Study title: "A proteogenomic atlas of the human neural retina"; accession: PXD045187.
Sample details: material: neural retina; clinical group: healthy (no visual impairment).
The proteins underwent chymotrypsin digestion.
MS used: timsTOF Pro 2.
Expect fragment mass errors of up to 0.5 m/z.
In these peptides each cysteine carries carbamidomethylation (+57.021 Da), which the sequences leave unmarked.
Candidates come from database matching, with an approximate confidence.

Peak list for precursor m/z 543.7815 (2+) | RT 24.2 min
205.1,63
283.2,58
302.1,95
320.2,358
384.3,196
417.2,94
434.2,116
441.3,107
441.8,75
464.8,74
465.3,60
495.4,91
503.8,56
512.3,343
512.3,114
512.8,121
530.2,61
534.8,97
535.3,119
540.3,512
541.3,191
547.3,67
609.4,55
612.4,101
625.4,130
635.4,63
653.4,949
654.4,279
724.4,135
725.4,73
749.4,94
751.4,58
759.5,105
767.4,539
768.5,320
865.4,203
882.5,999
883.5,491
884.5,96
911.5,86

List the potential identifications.
TGPKGVINDW, very high

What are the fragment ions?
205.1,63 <y1>
283.2,58 <?>
302.1,95 <y2-H2O>
320.2,358 <y2>
384.3,196 <b4>
417.2,94 <y3-NH3>
434.2,116 <y3>
441.3,107 <b5>
441.8,75 <b9++>
464.8,74 <y8++>
465.3,60 <?>
495.4,91 <?>
503.8,56 <?>
512.3,343 <?>
512.3,114 <a6>
512.8,121 <?>
530.2,61 <y4-NH3>
534.8,97 <p-H2O++>
535.3,119 <?>
540.3,512 <b6>
541.3,191 <b6 isotope>
547.3,67 <y4>
609.4,55 <?>
612.4,101 <?>
625.4,130 <a7>
635.4,63 <b7-H2O>
653.4,949 <b7>
654.4,279 <b7 isotope>
724.4,135 <?>
725.4,73 <?>
749.4,94 <b8-H2O>
751.4,58 <?>
759.5,105 <?>
767.4,539 <b8>
768.5,320 <b8 isotope>
865.4,203 <b9-NH3>
882.5,999 <b9>
883.5,491 <b9 isotope>
884.5,96 <?>
911.5,86 <y8-NH3>

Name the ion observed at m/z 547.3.
You are looking at y4 at m/z 547.3, which corresponds to the last 4 residues (INDW), charge 1+.